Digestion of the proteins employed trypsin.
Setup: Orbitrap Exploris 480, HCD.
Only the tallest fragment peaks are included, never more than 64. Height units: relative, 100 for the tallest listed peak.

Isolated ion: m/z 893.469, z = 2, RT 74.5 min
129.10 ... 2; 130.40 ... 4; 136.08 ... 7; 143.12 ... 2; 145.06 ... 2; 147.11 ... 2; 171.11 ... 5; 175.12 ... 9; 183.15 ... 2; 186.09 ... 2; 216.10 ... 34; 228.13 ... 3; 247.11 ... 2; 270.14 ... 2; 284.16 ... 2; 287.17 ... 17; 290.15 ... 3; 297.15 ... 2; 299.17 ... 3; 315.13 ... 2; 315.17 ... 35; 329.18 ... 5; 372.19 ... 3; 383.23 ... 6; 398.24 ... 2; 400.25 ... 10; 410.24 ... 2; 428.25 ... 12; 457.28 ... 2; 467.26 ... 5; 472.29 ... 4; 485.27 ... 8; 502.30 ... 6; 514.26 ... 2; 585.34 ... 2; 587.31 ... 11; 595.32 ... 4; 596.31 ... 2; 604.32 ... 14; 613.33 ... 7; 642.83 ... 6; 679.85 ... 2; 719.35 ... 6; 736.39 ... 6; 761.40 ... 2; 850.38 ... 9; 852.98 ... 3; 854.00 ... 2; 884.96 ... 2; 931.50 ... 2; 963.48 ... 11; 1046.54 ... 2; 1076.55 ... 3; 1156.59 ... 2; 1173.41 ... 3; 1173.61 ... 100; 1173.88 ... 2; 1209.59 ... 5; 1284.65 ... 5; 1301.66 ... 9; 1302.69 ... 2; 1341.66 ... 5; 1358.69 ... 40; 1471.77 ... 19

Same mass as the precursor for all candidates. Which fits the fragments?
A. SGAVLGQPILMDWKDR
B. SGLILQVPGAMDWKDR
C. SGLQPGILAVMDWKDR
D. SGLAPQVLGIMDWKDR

A, namely SGAVLGQPILMDWKDR.

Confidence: near certain, 99%
Fragment matches: 1173.61 -> y9 | 1358.69 -> y11 | 315.17 -> b4 | 216.10 -> b3 | 1471.77 -> y12 | 287.17 -> a4 | 604.32 -> y4 | 428.25 -> b5 | 963.48 -> y7 | 587.31 -> y9(2+) | 400.25 -> a5 | 175.12 -> y1 | 850.38 -> y6 | 1301.66 -> y10 | 485.27 -> b6 | 613.33 -> b7 | 642.83 -> y10-NH3(2+) | 719.35 -> y5 | 736.39 -> y12(2+) | 1284.65 -> y10-NH3 | 1341.66 -> y11-NH3 | 467.26 -> b6-H2O | 171.11 -> internal-AV | 595.32 -> b7-H2O | 228.13 -> internal-GAV | 1076.55 -> y8 | 290.15 -> y2 | 299.17 -> internal-LGQ | 1156.59 -> y9-NH3 | 457.28 -> a6 | 884.96 -> precursor-NH3(2+) | 398.24 -> internal-VLGQ | 145.06 -> b2 | 410.24 -> b5-H2O | 143.12 -> internal-AV-CO | 596.31 -> b7-NH3 | 186.09 -> internal-GQ | 679.85 -> y11(2+) | 297.15 -> b4-H2O